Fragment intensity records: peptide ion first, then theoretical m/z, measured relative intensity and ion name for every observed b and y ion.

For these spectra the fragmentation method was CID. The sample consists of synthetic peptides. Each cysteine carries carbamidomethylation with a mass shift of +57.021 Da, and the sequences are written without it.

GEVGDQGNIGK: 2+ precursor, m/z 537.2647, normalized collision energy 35
187.071(9) b2+
204.134(13) y2+
286.140(10) b3+
317.218(10) y3+
343.161(5) b4+
431.261(3) y4+
444.233(100) y9++
458.188(7) b5+
488.283(15) y5+
508.754(1) y10++
586.247(5) b6+
616.341(12) y6+
643.268(2) b7+
731.368(12) y7+
757.311(5) b8+
788.390(57) y8+
870.395(16) b9+
887.458(18) y9+
927.417(3) b10+

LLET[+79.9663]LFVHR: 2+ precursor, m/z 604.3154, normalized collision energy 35
175.119(4) y1+
227.175(18) b2+
279.661(2) y4++
312.178(43) y2+
336.203(2) y5++
356.218(5) b3+
411.246(58) y3+
491.231(15) y7++
517.260(1) b8++
537.232(12) b4+
547.773(31) y8++
558.315(100) y4+
650.316(4) b5+
671.399(52) y5+
797.384(2) b6+
852.413(12) y6+
896.453(2) b7+
981.455(17) y7+
1033.512(10) b8+

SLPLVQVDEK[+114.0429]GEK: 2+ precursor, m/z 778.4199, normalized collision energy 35
333.177(1) y3+
411.260(2) b4+
510.329(3) b5+
573.293(3) y9++
575.315(3) y4+
629.836(2) y10++
638.387(2) b6+
678.362(100) y11++
704.357(6) y5+
705.367(2) b12++
734.904(3) y12++
737.456(4) b7+
819.384(8) y6+
852.483(2) b8+
918.453(6) y7+
981.525(1) b9+
1046.511(12) y8+
1145.580(6) y9+
1223.663(2) b10+
1355.717(3) y11+
1409.727(2) b12+

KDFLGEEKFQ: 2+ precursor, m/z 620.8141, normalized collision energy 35
244.129(23) b2+
294.145(35) y2+
345.676(1) b6++
369.177(2) y6++
391.198(12) b3+
422.240(18) y3+
474.245(3) b8++
499.253(3) y8++
504.282(34) b4+
547.779(49) b9++
551.282(33) y4+
556.767(11) y9++
561.303(7) b5+
680.325(12) y5+
690.346(29) b6+
737.346(100) y6+
819.388(31) b7+
850.430(33) y7+
947.483(63) b8+
997.499(57) y8+
1094.552(49) b9+
1112.526(60) y9+

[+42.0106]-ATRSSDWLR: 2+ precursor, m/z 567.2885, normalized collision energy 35
175.119(6) y1+
288.203(2) y2+
371.204(4) b3+
458.236(1) b4+
474.282(93) y3+
510.765(2) y8++
545.268(6) b5+
589.309(3) y4+
660.295(100) b6+
676.341(5) y5+
763.373(16) y6+
846.374(12) b7+
959.458(12) b8+